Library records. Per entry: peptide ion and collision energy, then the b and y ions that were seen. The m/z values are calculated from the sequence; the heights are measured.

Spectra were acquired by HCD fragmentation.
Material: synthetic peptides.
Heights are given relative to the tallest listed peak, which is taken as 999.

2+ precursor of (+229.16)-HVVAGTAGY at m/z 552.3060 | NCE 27
    mz=182.081 int=719 = y1
    mz=239.103 int=839 = y2
    mz=310.140 int=320 = y3
    mz=318.705 int=320 = b4^2
    mz=347.216 int=480 = b5^2
    mz=367.229 int=200 = b1
    mz=397.740 int=919 = b6^2
    mz=411.187 int=80 = y4
    mz=433.258 int=480 = b7^2
    mz=461.769 int=959 = b8^2
    mz=466.298 int=519 = b2
    mz=468.209 int=80 = y5
    mz=539.246 int=120 = y6
    mz=565.366 int=999 = b3
    mz=636.403 int=679 = b4
    mz=693.424 int=480 = b5
    mz=794.472 int=679 = b6
    mz=865.509 int=519 = b7
    mz=922.531 int=480 = b8

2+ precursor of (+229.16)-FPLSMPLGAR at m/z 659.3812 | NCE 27
    mz=175.119 int=130 = y1
    mz=303.178 int=10 = y3
    mz=377.239 int=999 = b1
    mz=471.265 int=30 = y9^2
    mz=474.291 int=20 = b2
    mz=513.314 int=40 = y5
    mz=587.375 int=30 = b3
    mz=644.355 int=30 = y6
    mz=674.407 int=30 = b4
    mz=805.448 int=90 = b5
    mz=941.524 int=509 = y9
    mz=1015.585 int=20 = b7
    mz=1072.606 int=10 = b8

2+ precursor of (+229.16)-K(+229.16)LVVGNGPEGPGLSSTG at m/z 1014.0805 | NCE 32
    mz=177.087 int=70 = y2
    mz=264.119 int=30 = y3
    mz=464.235 int=20 = y5
    mz=587.428 int=380 = b1
    mz=612.397 int=60 = b8^2
    mz=618.309 int=370 = y7
    mz=675.331 int=240 = y8
    mz=676.919 int=659 = b9^2
    mz=700.512 int=330 = b2
    mz=705.429 int=999 = b10^2
    mz=753.956 int=80 = b11^2
    mz=782.467 int=879 = b12^2
    mz=799.581 int=539 = b3
    mz=839.009 int=280 = b13^2
    mz=882.525 int=150 = b14^2
    mz=898.649 int=460 = b4
    mz=901.426 int=80 = y10
    mz=926.041 int=30 = b15^2
    mz=955.670 int=150 = b5
    mz=976.565 int=20 = b16^2
    mz=1069.713 int=380 = b6
    mz=1126.735 int=250 = b7
    mz=1129.512 int=20 = y13
    mz=1223.788 int=20 = b8
    mz=1352.830 int=210 = b9
    mz=1409.852 int=150 = b10

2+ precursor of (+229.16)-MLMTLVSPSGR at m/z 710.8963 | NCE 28
    mz=175.119 int=330 = y1
    mz=232.140 int=50 = y2
    mz=361.211 int=999 = b1
    mz=416.225 int=330 = y4
    mz=474.295 int=699 = b2
    mz=503.257 int=410 = y5
    mz=602.326 int=270 = y6
    mz=605.335 int=480 = b3
    mz=706.383 int=430 = b4
    mz=715.410 int=230 = y7
    mz=816.457 int=460 = y8
    mz=819.467 int=480 = b5
    mz=918.535 int=470 = b6
    mz=947.498 int=470 = y9
    mz=1005.567 int=509 = b7
    mz=1060.582 int=500 = y10
    mz=1246.674 int=50 = b10

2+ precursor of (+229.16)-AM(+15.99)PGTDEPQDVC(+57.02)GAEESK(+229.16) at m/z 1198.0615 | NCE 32
    mz=301.207 int=529 = b1
    mz=376.276 int=294 = y1
    mz=448.243 int=999 = b2
    mz=463.308 int=529 = y2
    mz=592.350 int=470 = y3
    mz=602.317 int=59 = b4
    mz=703.365 int=118 = b5
    mz=721.393 int=294 = y4
    mz=724.848 int=118 = y11^2
    mz=792.430 int=118 = y5
    mz=818.392 int=705 = b6
    mz=849.452 int=353 = y6
    mz=947.434 int=470 = b7
    mz=974.444 int=411 = y16^2
    mz=1009.482 int=411 = y7
    mz=1047.962 int=59 = y17^2
    mz=1108.551 int=764 = y8
    mz=1223.578 int=411 = y9
    mz=1287.572 int=235 = b10
    mz=1448.689 int=411 = y11
    mz=1577.731 int=176 = y12

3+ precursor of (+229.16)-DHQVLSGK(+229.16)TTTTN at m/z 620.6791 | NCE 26
    mz=133.061 int=100 = y1
    mz=234.108 int=200 = y2
    mz=305.661 int=689 = b3^2
    mz=335.156 int=100 = y3
    mz=345.197 int=40 = b1
    mz=355.195 int=999 = b4^2
    mz=411.737 int=480 = b5^2
    mz=455.253 int=230 = b6^2
    mz=476.269 int=60 = y7^2
    mz=482.256 int=160 = b2
    mz=483.764 int=40 = b7^2
    mz=519.785 int=90 = y8^2
    mz=576.327 int=80 = y9^2
    mz=610.315 int=120 = b3
    mz=662.393 int=320 = b8^2
    mz=709.383 int=140 = b4
    mz=712.917 int=140 = b9^2
    mz=763.441 int=170 = b10^2
    mz=813.964 int=200 = b11^2
    mz=951.531 int=130 = y7
    mz=1038.563 int=240 = y8
    mz=1151.647 int=110 = y9

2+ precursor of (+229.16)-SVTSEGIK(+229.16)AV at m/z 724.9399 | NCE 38
    mz=317.202 int=999 = b1
    mz=416.271 int=639 = b2
    mz=517.318 int=390 = b3
    mz=546.381 int=619 = y3
    mz=604.350 int=220 = b4
    mz=630.882 int=999 = b8^2
    mz=659.465 int=120 = y4
    mz=666.400 int=509 = b9^2
    mz=716.487 int=529 = y5
    mz=733.393 int=430 = b5
    mz=790.414 int=440 = b6
    mz=845.529 int=170 = y6
    mz=903.498 int=300 = b7
    mz=932.561 int=210 = y7
    mz=1033.609 int=320 = y8
    mz=1132.677 int=150 = y9

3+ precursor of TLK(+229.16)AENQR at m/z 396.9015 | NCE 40
    mz=175.119 int=999 = y1
    mz=215.139 int=180 = b2
    mz=286.702 int=50 = b3^2
    mz=303.178 int=170 = y2
    mz=417.220 int=679 = y3
    mz=487.783 int=569 = y6^2
    mz=544.325 int=80 = y7^2
    mz=546.263 int=320 = y4
    mz=572.397 int=90 = b3
    mz=617.300 int=599 = y5
    mz=643.434 int=30 = b4